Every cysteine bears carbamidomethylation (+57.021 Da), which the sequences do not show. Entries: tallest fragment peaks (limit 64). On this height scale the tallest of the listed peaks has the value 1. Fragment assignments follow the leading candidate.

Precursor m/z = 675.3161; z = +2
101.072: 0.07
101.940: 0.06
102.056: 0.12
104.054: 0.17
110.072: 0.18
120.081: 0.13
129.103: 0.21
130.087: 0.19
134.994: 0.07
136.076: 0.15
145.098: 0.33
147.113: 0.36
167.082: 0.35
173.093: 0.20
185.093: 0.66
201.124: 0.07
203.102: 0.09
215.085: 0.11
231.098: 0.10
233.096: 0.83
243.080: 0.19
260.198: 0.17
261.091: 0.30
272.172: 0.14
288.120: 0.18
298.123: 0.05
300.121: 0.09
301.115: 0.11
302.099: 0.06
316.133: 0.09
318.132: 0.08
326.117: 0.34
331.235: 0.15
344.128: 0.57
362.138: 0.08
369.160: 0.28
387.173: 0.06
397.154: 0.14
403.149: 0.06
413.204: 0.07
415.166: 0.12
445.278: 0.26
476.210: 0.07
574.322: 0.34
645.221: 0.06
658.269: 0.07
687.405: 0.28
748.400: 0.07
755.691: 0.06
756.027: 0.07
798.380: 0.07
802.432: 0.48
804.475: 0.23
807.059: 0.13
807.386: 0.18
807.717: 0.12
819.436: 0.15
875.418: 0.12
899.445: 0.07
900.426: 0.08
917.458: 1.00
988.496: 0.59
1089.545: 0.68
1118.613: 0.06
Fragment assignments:
m/z 102.06: a1
m/z 104.05: M immonium
m/z 129.10: y1-H2O
m/z 130.09: y1-NH3
m/z 145.10: int. TA-CO
m/z 147.11: y1
m/z 173.09: int. TA
m/z 233.10: a2
m/z 243.08: b2-H2O
m/z 260.20: y2
m/z 261.09: b2
m/z 288.12: int. TAD
m/z 302.10: int. ADD
m/z 331.24: y3
m/z 344.13: b3-H2O
m/z 362.14: b3
m/z 403.15: int. TADD
m/z 415.17: b4-H2O
m/z 445.28: y4
m/z 574.32: y5
m/z 645.22: b6-H2O
m/z 687.41: y6
m/z 802.43: y7
m/z 899.45: y8-H2O
m/z 900.43: y8-NH3
m/z 917.46: y8
m/z 988.50: y9
m/z 1089.55: y10
Top candidate: EMTADDLENALK (confidence 99%)
Elemental formula: C55H92N14O23S; Monoisotopic mass: 1348.6180 Da; Bond coverage: 10 of 11; Neutral mass: 1348.618 Da; Peptide ends: one end was not made by the enzyme; Residues whose order the peaks leave open: E1-M2

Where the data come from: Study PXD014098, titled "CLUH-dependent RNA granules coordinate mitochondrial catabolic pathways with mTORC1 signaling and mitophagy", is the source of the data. Sample from Mus musculus. Experimental condition: material: primary hepatocytes; genotype: liver-specific Cluh knockout. Digestion: trypsin. MS2 spectra: HCD, acquired on Q Exactive.